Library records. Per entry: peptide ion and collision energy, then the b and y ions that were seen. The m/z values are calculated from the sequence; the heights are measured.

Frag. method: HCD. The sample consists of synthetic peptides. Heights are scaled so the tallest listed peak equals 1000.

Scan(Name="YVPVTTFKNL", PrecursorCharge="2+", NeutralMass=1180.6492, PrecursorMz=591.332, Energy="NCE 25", MZ=[132.102,246.145,263.139,360.192,362.205,374.240,411.740,459.260,460.266,509.800,521.308,525.785,560.308,622.356,661.356,723.404,808.424,822.472,919.525,936.519,1018.593,1050.562], abundance=[8,22,204,8,1,14,1,4,1000,8,11,1,2,14,1,65,1,11,184,1,1,2], label=["y_1","y_2","b_2","b_3","y_6²⁺","y_3","y_7²⁺","b_4","y_8²⁺","y_9²⁺","y_4","b_9²⁺","b_5","y_5","b_6","y_6","b_7","y_7","y_8","b_8","y_9","b_9"])

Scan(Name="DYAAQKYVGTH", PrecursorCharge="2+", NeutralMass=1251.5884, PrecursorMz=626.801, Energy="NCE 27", MZ=[156.077,257.124,279.098,314.146,350.135,352.690,413.214,416.719,421.172,452.238,487.756,549.230,569.288,576.278,704.373,832.431,840.389,903.468,939.457,974.505,996.479,1097.526], abundance=[1000,131,606,404,683,8,183,32,267,327,777,94,473,341,353,295,116,380,155,291,41,144], label=["y_1","y_2","b_2","y_3","b_3","y_6²⁺","y_4","y_7²⁺","b_4","y_8²⁺","y_9²⁺","b_5","y_10²⁺","y_5","y_6","y_7","b_7","y_8","b_8","y_9","b_9","b_10"])

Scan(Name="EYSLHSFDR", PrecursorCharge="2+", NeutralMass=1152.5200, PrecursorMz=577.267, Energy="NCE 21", MZ=[175.119,290.146,293.113,331.156,380.145,387.698,431.214,437.214,512.746,524.246,630.288,661.305,717.320,774.389,861.421,979.416], abundance=[484,43,239,221,300,125,944,178,664,941,437,1000,62,287,814,318], label=["y_1","y_2","b_2","y_5²⁺","b_3","y_6²⁺","y_7²⁺","y_3","y_8²⁺","y_4","b_5","y_5","b_6","y_6","y_7","b_8"])

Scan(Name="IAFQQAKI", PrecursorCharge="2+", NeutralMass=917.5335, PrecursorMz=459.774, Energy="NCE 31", MZ=[132.102,185.128,260.197,331.234,332.197,367.713,459.293,587.351,659.351,734.420,787.446,805.457], abundance=[82,601,307,206,26,81,293,242,21,935,47,1000], label=["y_1","b_2","y_2","y_3","b_3","y_6²⁺","y_4","y_5","b_6","y_6","b_7","y_7"])

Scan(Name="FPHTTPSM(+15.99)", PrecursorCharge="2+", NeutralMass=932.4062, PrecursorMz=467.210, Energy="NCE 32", MZ=[166.053,245.128,253.085,292.645,341.171,350.138,382.187,483.235,584.283,768.367,786.345], abundance=[1000,33,231,9,17,182,84,39,92,40,20], label=["y_1","b_2","y_2","b_5²⁺","b_6²⁺","y_3","b_3","b_4","b_5","b_7","y_7"])

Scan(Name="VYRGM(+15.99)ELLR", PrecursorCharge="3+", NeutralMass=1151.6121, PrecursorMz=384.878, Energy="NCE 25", MZ=[144.605,175.119,201.147,210.124,238.634,263.139,288.203,312.152,339.186,376.673,401.287,419.240,433.215,445.747,476.262,527.279,530.330,623.297,677.365,734.387,752.340], abundance=[1,31,2,5,2,5,64,8,1,12,42,3,1,171,5,1000,39,11,1,9,21], label=["y_2²⁺","y_1","y_3²⁺","b_3²⁺","b_4²⁺","b_2","y_2","b_5²⁺","y_5²⁺","b_6²⁺","y_3","b_3","b_7²⁺","y_7²⁺","b_4","y_8²⁺","y_4","b_5","y_5","y_6","b_6"])

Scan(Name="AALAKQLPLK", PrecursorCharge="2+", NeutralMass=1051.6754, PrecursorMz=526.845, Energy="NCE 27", MZ=[143.081,147.113,256.166,260.197,327.203,357.250,397.250,399.266,455.808,491.326,598.392,696.440,726.487,797.524,906.577,910.608], abundance=[176,820,331,129,141,389,102,167,1000,392,130,401,302,444,175,155], label=["b_2","y_1","b_3","y_2","b_4","y_3","b_8²⁺","y_7²⁺","y_8²⁺","y_9²⁺","y_5","b_7","y_6","y_7","b_9","y_8"])

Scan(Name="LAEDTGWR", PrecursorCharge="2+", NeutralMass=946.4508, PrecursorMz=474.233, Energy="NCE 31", MZ=[175.119,185.128,314.171,361.198,418.220,519.267,634.294,763.337,834.374], abundance=[152,447,50,45,147,369,363,1000,682], label=["y_1","b_2","b_3","y_2","y_3","y_4","y_5","y_6","y_7"])

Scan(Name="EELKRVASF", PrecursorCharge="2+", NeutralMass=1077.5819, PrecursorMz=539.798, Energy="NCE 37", MZ=[166.086,253.118,259.092,354.214,410.756,413.743,457.259,475.277,579.325,656.373,707.420,755.441,820.504,826.478,913.510,949.547], abundance=[695,597,494,80,340,80,365,101,587,107,1000,53,989,157,140,115], label=["y_1","y_2","b_2","y_6²⁺","y_7²⁺","b_7²⁺","b_8²⁺","y_8²⁺","y_5","b_5","y_6","b_6","y_7","b_7","b_8","y_8"])

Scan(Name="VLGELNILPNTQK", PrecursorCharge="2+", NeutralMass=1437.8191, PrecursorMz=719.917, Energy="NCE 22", MZ=[147.113,213.160,270.181,275.171,376.219,399.224,490.262,512.308,520.809,585.330,587.315,613.841,626.351,670.383,700.399,739.435,813.483,852.519,927.526,949.572,1040.610,1063.615,1164.662,1169.652,1226.674,1292.721,1339.758], abundance=[29,205,55,32,32,203,25,137,28,12,1000,107,115,148,763,335,207,311,440,11,279,13,14,39,385,14,12], label=["y_1","b_2","b_3","y_2","y_3","b_4","y_4","b_5","y_9²⁺","y_10²⁺","y_5","y_11²⁺","b_6","y_12²⁺","y_6","b_7","y_7","b_8","y_8","b_9","y_9","b_10","b_11","y_10","y_11","b_12","y_12"])